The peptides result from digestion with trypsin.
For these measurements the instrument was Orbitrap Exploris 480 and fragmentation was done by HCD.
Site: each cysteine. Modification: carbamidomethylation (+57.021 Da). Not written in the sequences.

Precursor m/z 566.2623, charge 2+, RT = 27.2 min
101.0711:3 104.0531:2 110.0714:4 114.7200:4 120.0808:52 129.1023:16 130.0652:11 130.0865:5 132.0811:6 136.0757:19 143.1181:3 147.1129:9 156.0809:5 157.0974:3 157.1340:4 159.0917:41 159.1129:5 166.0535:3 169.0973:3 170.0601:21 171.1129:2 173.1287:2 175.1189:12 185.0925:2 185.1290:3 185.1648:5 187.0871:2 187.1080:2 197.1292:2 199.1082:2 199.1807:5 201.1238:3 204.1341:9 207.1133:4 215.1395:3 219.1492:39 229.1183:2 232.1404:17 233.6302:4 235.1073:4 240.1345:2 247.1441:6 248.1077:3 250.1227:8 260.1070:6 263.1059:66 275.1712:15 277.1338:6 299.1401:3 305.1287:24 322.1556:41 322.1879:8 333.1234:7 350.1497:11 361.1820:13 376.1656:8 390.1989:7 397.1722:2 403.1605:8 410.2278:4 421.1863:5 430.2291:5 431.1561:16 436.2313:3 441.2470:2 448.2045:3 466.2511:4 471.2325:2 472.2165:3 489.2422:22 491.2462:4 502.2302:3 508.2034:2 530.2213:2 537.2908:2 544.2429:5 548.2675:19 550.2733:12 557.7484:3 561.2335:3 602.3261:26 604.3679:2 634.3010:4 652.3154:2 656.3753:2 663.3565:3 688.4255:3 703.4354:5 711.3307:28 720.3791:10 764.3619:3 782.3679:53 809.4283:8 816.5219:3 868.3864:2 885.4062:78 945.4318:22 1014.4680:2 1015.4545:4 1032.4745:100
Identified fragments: 147.1129 y1, 204.1341 y2, 275.1712 y3, 390.1989 y4, 491.2462 y5, 548.2675 y6, 711.3307 y7, 782.3679 y8, 945.4318 y9, 350.1497 b2, 421.1863 b3, 129.1023 y1-H2O, 130.0865 y1-NH3, 187.1080 y2-NH3, 764.3619 y8-H2O, 322.1556 a2, 557.7484 precursor-NH3++, 136.0757 imm. Y, 159.0917 imm. W
Proposed peptides: {"WYAYGTDAGK": "high, 90%"}
Modified residues: none | Formula: C53H70N12O16 | Mass error: +6.0 ppm | Explained intensity: 29% | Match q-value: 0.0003 | Measured neutral mass: 1130.510 Da